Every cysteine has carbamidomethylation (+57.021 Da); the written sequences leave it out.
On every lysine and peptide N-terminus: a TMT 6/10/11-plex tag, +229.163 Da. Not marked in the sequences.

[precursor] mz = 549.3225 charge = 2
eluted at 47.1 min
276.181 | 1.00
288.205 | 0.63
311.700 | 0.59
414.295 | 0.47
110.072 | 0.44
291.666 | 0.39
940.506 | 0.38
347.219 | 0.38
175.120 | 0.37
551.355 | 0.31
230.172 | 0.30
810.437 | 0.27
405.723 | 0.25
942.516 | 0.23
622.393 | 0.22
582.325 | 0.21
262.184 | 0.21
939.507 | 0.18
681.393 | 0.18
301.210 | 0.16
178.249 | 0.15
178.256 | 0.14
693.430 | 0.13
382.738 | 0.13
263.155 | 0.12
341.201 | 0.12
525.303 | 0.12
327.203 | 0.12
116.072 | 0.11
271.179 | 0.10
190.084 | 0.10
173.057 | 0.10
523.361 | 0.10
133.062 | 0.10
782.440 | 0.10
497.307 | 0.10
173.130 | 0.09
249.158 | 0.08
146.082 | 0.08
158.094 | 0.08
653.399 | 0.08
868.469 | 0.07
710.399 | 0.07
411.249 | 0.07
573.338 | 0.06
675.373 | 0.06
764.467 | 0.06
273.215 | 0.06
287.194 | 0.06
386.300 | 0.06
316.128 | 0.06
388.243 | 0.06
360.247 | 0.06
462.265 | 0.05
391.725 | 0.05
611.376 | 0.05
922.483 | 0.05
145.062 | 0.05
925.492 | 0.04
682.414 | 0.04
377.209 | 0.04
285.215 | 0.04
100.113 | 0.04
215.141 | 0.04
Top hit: GTHGVEIR
Est. probability: 99%
PTMs: only the fixed ones | Formula: C44[13C]4H81N14[15N]O14 | Calculated mass: 1096.6192 Da | Precursor error: +10.2 ppm | Bonds covered: 7 of 7 | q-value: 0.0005 | Protein: Uncharacterized protein (Dhaf_1468, B8FNZ5) | Position in protein: 45-52 | Precursor neutral mass: 1096.630 Da
Explained peaks: 110.072 = Imm-H, 158.094 = y1-NH3, 175.120 = y1, 230.172 = intact tag, 271.179 = y2-NH3, 287.194 = b1, 288.205 = y2, 291.666 = b4 2+, 341.201 = b5 2+, 360.247 = a2, 388.243 = b2, 405.723 = b6 2+, 462.265 = b7 2+, 497.307 = a3, 525.303 = b3, 573.338 = y5, 582.325 = b4, 653.399 = a5, 681.393 = b5, 710.399 = y6, 782.440 = a6, 810.437 = b6

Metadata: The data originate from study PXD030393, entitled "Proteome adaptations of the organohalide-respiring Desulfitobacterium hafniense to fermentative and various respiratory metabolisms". The sample comes from Desulfitobacterium hafniense DCB-2. The sample: strain: DCB-2; material: cells; extract: OFF-Gel peptide fraction; fraction: 09. The digest was prepared with trypsin. Mass spectrometer: Orbitrap Fusion Lumos. Fragmentation method: HCD.